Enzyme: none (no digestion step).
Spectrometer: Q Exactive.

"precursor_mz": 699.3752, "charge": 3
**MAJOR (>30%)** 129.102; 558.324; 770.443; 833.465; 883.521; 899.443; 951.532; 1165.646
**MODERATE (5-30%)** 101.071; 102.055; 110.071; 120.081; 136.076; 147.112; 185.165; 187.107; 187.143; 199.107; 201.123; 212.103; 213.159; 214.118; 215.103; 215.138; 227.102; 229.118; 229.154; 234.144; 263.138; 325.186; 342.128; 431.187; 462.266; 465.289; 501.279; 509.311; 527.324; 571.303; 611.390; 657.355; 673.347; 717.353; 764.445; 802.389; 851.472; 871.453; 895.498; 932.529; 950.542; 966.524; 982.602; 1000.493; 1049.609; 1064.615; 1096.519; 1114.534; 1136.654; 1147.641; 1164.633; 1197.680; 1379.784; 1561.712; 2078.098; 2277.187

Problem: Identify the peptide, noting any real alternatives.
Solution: KATEIGGILVNTPEDPNLSK, probability 90%

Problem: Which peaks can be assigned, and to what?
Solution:
102.055 → imm. E
129.102 → y1-H2O
147.112 → y1
234.144 → y2
325.186 → internal PNL
342.128 → internal PED
558.324 → y5
657.355 → b7
673.347 → y6
770.443 → b8
802.389 → y7
883.521 → b9
899.443 → y8
1000.493 → y9
1096.519 → y10-H2O
1114.534 → y10
1197.680 → b12

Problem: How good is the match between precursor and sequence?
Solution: The calculated m/z comes out at 699.3793, for an error of -5.9 ppm.

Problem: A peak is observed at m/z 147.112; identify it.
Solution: Peak at m/z 147.112, assigned y1: the last residue (K), charge 1+.